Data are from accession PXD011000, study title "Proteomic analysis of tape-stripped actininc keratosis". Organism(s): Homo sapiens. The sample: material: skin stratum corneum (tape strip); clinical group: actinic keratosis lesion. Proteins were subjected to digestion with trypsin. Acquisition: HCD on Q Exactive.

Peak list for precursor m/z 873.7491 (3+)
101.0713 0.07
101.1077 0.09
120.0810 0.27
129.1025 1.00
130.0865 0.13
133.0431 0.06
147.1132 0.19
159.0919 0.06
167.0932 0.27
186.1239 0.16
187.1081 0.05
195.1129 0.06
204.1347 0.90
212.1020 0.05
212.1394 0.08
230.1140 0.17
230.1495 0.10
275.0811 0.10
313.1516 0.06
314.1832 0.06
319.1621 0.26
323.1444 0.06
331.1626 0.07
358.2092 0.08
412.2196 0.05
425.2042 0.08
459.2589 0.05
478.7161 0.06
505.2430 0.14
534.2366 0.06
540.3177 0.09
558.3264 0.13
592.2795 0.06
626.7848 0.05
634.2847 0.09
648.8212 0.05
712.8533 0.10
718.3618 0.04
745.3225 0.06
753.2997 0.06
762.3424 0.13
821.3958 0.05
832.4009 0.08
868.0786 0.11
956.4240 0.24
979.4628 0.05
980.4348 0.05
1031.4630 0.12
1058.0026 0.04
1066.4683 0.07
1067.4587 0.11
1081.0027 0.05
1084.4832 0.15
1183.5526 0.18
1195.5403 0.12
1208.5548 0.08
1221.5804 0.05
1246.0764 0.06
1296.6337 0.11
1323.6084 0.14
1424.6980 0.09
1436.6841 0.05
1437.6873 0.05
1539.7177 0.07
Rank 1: KTQTVC[Carbamidomethyl]NFTDGALVQH[Carbamidomethyl]QEWDGK
Posterior probability: 90%
PTMs: carbamidomethylation on C6 and carbamidomethylation on H16; Molecular formula: C112H171N33O38S; Error: +2.7 ppm; Cleavages seen: 21 of 21; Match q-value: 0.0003; Species: Homo sapiens; Order not fixed by the main ion series: none
Fragment matches:
m/z 101.0713: Q immonium
m/z 101.1077: a(1)
m/z 120.0810: F immonium
m/z 129.1025: y(1)-H2O
m/z 130.0865: y(1)-NH3
m/z 133.0431: C(cam) immonium
m/z 147.1132: y(1)
m/z 159.0919: W immonium
m/z 186.1239: y(2)-H2O
m/z 187.1081: y(2)-NH3
m/z 204.1347: y(2)
m/z 212.1020: int. TQ-H2O
m/z 212.1394: b(2)-H2O
m/z 230.1140: int. TQ
m/z 230.1495: b(2)
m/z 275.0811: int. C[Carbamidomethyl]N
m/z 313.1516: int. TQT-H2O
m/z 319.1621: y(3)
m/z 323.1444: int. QH[Carbamidomethyl]
m/z 331.1626: int. TQT
m/z 358.2092: b(3)
m/z 459.2589: b(4)
m/z 478.7161: y(7)++
m/z 505.2430: y(4)
m/z 534.2366: y(8)-NH3++
m/z 540.3177: b(5)-H2O
m/z 558.3264: b(5)
m/z 592.2795: y(9)++
m/z 626.7848: b(11)++
m/z 634.2847: y(5)
m/z 648.8212: y(10)++
m/z 712.8533: y(12)++
m/z 718.3618: b(6)
m/z 745.3225: y(6)-NH3
m/z 762.3424: y(6)
m/z 832.4009: b(7)
m/z 868.0786: prec-NH3+++
m/z 956.4240: y(7)
m/z 979.4628: b(8)
m/z 1031.4630: y(17)++
m/z 1058.0026: b(18)++
m/z 1066.4683: y(8)-H2O
m/z 1067.4587: y(8)-NH3
m/z 1081.0027: y(18)++
m/z 1084.4832: y(8)
m/z 1183.5526: y(9)
m/z 1195.5403: b(10)
m/z 1208.5548: b(20)++
m/z 1246.0764: y(21)++
m/z 1296.6337: y(10)
m/z 1323.6084: b(12)
m/z 1424.6980: y(12)
m/z 1436.6841: b(13)
m/z 1437.6873: b(13) isotope
m/z 1539.7177: y(13)